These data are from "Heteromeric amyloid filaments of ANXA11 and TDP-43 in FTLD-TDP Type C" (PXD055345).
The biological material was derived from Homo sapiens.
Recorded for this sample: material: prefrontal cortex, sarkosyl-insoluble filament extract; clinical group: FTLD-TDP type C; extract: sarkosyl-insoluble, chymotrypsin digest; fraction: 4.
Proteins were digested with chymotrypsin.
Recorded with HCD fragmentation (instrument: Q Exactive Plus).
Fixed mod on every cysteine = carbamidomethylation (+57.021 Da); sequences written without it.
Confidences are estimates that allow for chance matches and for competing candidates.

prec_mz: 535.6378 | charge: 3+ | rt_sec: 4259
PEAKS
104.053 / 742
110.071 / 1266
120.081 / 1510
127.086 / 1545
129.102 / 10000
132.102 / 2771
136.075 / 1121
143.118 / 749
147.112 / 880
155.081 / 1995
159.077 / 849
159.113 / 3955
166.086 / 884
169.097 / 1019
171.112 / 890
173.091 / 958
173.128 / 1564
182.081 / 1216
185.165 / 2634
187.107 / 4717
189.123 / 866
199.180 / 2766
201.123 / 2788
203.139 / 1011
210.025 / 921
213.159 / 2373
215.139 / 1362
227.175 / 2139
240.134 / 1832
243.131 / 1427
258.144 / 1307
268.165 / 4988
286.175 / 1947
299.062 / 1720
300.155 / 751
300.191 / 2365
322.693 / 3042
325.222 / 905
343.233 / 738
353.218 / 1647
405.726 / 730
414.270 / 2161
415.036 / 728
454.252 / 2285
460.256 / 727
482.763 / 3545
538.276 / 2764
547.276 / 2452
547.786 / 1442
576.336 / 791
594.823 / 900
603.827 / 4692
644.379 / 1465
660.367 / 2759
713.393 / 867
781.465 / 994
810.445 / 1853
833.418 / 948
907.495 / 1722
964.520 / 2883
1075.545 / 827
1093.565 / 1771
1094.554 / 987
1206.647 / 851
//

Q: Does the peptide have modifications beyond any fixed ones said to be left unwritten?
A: No reportable modification.

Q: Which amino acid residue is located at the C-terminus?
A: L/I = leucine or isoleucine.

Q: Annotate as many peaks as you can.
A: 268.165 is b3-H2O+; 187.107 is b2+; 603.827 is y12++; 159.113 is a2+; 482.763 is y10++; 964.520 is y10+; 132.102 is y1+; 199.180 is internal LL-CO; 538.276 is y11-H2O++; 660.367 is y13++; 185.165 is internal VL-CO; 213.159 is internal VL; 300.191 is internal SVL; 454.252 is y9++; 414.270 is y4-H2O+; 227.175 is internal LL; 155.081 is internal GP; 286.175 is b3+; 810.445 is y8+; 1093.565 is y11+; 907.495 is y9+; 127.086 is internal GP-CO; 243.131 is internal LE; 215.139 is internal LE-CO; 110.071 is H immonium; 169.097 is b2-H2O+; 203.139 is y2+; 173.091 is internal TA; 594.823 is y12-H2O++; 713.393 is y7+; 1206.647 is y12+; 1075.545 is y11-H2O+; 576.336 is y6+; 300.155 is internal LEG; 405.726 is y8++

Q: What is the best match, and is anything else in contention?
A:
- VSVLLEGPPHSGKTAL (confidence 99%)

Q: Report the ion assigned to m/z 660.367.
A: The ion y13++ accounts for m/z 660.367: the last 13 residues (LLEGPPHSGKTAL), charge 2+.

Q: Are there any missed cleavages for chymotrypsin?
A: Cleavage was missed after L4 and L5, for a total of 2.

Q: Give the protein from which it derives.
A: Vesicle-fusing ATPase (NSF, P46459), residues 537 to 552.